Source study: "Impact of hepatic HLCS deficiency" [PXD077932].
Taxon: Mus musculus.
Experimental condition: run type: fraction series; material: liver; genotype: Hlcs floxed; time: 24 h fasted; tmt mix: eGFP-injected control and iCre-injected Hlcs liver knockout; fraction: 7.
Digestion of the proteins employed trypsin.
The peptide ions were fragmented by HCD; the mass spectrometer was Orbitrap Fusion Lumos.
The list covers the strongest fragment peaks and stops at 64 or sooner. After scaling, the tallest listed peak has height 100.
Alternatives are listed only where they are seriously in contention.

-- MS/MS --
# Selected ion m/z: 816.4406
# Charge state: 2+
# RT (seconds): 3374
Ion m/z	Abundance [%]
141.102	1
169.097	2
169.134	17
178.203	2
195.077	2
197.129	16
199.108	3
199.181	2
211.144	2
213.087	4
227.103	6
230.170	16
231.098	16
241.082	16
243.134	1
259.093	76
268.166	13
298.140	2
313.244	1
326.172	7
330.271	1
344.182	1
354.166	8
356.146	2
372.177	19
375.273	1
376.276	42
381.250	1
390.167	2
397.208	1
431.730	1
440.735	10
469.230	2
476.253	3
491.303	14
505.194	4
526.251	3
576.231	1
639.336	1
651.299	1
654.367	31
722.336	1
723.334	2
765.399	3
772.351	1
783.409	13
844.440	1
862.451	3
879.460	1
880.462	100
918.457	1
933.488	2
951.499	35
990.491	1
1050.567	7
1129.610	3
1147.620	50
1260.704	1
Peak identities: 376.276 -> y_1+, 491.303 -> y_2+, 654.367 -> y_3+, 783.409 -> y_4+, 880.462 -> y_5+, 951.499 -> y_6+, 476.253 -> y_6++, 1050.567 -> y_7+, 1147.620 -> y_8+, 1260.704 -> y_9+, 259.093 -> b_2+, 372.177 -> b_3+, 765.399 -> y_4-H2O+, 862.451 -> y_5-H2O+, 933.488 -> y_6-H2O+, 1129.610 -> y_8-H2O+, 241.082 -> b_2-H2O+, 354.166 -> b_3-H2O+, 231.098 -> a_2+, 344.182 -> a_3+, 141.102 -> int(AP-CO), 169.097 -> int(AP), 169.134 -> int(PV-CO), 197.129 -> int(PV), 199.108 -> int(PE-CO), 211.144 -> int(IP), 227.103 -> int(PE), 243.134 -> int(EI), 268.166 -> int(PVA), 298.140 -> int(APE), 381.250 -> int(IPVA), 390.167 -> int(PEY), 397.208 -> int(VAPE), 505.194 -> int(PEYD), 230.170 -> tag ion
Best candidate: EEIIPVAPEYDK[TMT6plex]
Certainty: 0.99
Mass error: +0.6 ppm
Intensity explained: 91%
Protein: Medium-chain specific acyl-CoA dehydrogenase, mitochondrial (Acadm, P45952)
Location: 58-69
Organism: Mus musculus